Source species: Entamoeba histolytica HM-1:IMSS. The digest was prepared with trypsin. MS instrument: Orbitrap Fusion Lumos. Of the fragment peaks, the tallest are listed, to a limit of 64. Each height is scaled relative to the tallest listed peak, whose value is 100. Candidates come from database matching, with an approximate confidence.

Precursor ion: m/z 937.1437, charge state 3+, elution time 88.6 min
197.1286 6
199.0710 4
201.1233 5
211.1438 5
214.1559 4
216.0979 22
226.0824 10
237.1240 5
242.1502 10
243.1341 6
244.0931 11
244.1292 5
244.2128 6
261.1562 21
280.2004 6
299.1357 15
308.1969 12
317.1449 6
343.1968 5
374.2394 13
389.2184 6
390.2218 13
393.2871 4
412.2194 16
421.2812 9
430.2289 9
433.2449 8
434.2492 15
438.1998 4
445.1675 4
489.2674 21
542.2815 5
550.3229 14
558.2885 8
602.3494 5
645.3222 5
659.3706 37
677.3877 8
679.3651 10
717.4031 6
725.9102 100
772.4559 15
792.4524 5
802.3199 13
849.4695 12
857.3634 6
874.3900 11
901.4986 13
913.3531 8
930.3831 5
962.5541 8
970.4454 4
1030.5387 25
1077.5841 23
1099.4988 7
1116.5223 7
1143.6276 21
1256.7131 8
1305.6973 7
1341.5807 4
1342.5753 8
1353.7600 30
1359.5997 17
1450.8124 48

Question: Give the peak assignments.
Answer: y2 261.16, y3 374.24, y4 489.27, y5 602.35, y6 659.37, y7 772.46, y8 901.50, y9 1030.54, y10 1143.63, y11 1256.71, y12 1353.76, y12++ 677.39, y13 1450.81, y13++ 725.91, b2 216.10, b3 317.14, b4 430.23, b5 558.29, b6 645.32, b8 874.39, b10 1116.52, b12 1359.60, y2-NH3 244.13, y13-NH3++ 717.40, b2-NH3 199.07, b3-H2O 299.14, b4-H2O 412.22, b8-NH3 857.36, b9-NH3 970.45, b10-NH3 1099.50, b12-H2O 1341.58, b12-NH3 1342.58, int. PL 211.14, int. LQ-CO 214.16, int. EN-H2O 226.08, int. LQ 242.15, int. LE 243.13, int. EN 244.09, int. PPL 308.20, int. TLQ 343.20, int. PPLL 421.28, int. NEPP 438.20, int. QSND 445.17, int. PPLLE 550.32, int. PPLLEE 679.37

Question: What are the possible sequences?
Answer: NTTLQSNDLENEPPLLEELGIDLNK (99%)

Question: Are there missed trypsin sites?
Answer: No missed cleavages.

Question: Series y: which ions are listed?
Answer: y2, y3, y4, y5, y6, y7, y8, y9, y10, y11, y12 and y13.

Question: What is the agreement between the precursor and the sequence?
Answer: Referenced to the computed m/z of 937.1416, the error is +2.3 ppm.

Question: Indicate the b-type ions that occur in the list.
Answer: b2, b3, b4, b5, b6, b8, b10 and b12.